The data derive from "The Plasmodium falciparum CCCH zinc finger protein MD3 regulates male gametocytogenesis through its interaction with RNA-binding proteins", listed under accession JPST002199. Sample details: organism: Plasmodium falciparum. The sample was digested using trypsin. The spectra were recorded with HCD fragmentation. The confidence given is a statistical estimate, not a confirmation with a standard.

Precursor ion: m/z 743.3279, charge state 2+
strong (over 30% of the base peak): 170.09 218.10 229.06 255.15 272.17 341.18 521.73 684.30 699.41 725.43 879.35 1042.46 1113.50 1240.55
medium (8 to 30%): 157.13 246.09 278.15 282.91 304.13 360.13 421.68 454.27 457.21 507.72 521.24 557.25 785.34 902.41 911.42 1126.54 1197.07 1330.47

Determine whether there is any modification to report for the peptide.
No, none to report.

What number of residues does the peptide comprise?
The peptide is 12 residues long.

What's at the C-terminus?
Lysine, K.

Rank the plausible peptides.
1. NMNTNNIYNEMK [secure]

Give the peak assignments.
{"y2": 278.15, "y4": 521.24, "y5": 684.30, "y7": 911.42, "y9": 1126.54, "y10": 1240.55, "b2": 246.09, "b3": 360.13, "b2-NH3": 229.06, "b7-NH3": 785.34, "a2": 218.10}

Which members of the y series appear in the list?
y2, y4, y5, y7, y9 and y10.